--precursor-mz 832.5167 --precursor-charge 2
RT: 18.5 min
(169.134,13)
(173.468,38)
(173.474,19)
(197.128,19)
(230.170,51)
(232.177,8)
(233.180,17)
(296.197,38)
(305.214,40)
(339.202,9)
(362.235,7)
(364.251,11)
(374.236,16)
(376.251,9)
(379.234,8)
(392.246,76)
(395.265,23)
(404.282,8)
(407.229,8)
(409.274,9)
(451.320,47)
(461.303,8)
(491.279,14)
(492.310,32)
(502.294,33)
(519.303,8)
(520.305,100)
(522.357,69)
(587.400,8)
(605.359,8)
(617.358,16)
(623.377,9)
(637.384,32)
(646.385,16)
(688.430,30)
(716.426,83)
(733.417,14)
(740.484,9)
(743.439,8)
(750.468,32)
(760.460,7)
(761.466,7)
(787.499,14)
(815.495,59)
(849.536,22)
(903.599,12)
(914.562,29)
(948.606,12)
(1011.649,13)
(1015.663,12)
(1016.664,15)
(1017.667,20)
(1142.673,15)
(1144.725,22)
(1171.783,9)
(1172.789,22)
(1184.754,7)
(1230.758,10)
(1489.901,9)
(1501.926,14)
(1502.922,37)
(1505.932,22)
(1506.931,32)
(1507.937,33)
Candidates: {"(itraq8)-SQPVVVIDAK(itraq8)": "99%"}
Mods: an iTRAQ 8-plex tag on the N-terminus and an iTRAQ 8-plex tag on K10
Elemental formula: C61[13C]14H130N18[15N]2O21
Calculated monoisotopic mass: 1663.0130 Da
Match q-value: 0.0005
Protein: Large ribosomal subunit protein uL13B (RPL16B, P26785)
Neutral mass: 1663.019 Da
Order not fixed by the main ion series: none
Matched peaks:
169.134,PV-28 internal
197.128,PV internal
296.197,PVV internal
305.214,intact tag
364.251,a(1)
392.246,b(1)
395.265,PVVV internal
451.320,y(1)
492.310,a(2)
502.294,b(2)-18
520.305,b(2)
522.357,y(2)
617.358,b(3)
623.377,PVVVID internal
637.384,y(3)
688.430,a(4)
716.426,b(4)
750.468,y(4)
787.499,a(5)
815.495,b(5)
849.536,y(5)
914.562,b(6)
948.606,y(6)
1142.673,b(8)
1144.725,y(8)

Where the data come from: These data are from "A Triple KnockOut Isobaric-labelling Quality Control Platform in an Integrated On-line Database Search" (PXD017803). Sample origin: Saccharomyces cerevisiae. Peptides were produced with trypsin as the protease. Fragmentation mode: HCD.